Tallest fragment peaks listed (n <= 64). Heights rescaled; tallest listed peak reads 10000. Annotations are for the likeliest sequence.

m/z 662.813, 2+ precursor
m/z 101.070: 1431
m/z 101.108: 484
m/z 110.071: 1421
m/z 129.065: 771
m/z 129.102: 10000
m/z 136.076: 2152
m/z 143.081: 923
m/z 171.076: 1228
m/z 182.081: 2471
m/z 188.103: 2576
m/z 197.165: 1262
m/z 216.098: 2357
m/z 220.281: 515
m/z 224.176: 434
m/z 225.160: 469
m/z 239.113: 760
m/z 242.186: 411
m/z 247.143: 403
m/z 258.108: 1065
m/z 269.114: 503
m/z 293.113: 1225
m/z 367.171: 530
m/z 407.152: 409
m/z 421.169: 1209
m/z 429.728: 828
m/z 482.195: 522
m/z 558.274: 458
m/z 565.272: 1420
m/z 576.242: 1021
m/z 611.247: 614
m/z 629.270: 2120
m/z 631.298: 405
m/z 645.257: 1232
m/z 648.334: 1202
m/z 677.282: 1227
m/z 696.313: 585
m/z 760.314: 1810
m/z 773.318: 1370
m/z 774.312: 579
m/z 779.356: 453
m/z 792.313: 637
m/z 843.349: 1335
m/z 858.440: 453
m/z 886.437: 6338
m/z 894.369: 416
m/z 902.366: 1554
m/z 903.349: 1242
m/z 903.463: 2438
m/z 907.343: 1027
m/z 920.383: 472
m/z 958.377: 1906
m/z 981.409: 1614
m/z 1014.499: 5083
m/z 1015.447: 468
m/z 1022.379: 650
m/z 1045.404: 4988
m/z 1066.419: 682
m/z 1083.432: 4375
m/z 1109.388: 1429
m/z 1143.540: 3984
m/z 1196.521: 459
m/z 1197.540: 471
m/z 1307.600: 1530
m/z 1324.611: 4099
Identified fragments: 182.081 [y1] | 576.242 [y4] | 677.282 [y5] | 792.313 [y6] | 920.383 [y7] | 1083.432 [y8] | 1196.521 [y9] | 242.186 [b2] | 648.334 [b5] | 886.437 [b7] | 1014.499 [b8] | 1143.540 [b9] | 293.113 [y2-H2O] | 421.169 [y3-H2O] | 774.312 [y6-H2O] | 902.366 [y7-H2O] | 903.349 [y7-NH3] | 1066.419 [y8-NH3] | 224.176 [b2-H2O] | 225.160 [b2-NH3] | 101.108 [a1] | 858.440 [a7] | 1324.611 [precursor] | 239.113 [int(TH)] | 258.108 [int(QE)] | 367.171 [int(THQ)] | 482.195 [int(QDTH)] | 101.070 [imm. Q] | 110.071 [imm. H] | 136.076 [imm. Y]
Likeliest peptide: KLYQDTHQEY (99%)
Chemical formula: C59H85N15O20; Calculated monoisotopic mass: 1323.6095 Da; Share of listed intensity explained: 49%; Neutral mass: 1323.611 Da

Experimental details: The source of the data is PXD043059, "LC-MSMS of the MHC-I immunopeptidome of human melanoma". The sample is from Homo sapiens. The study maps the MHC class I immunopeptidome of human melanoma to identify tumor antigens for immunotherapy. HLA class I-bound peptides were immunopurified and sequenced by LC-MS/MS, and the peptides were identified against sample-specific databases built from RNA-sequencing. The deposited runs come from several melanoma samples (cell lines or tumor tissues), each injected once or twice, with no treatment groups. The sample: extract: MHC class I immunoprecipitated peptides. Peptides analyzed as is, no protease digest. Instrument for these spectra: orbitrap.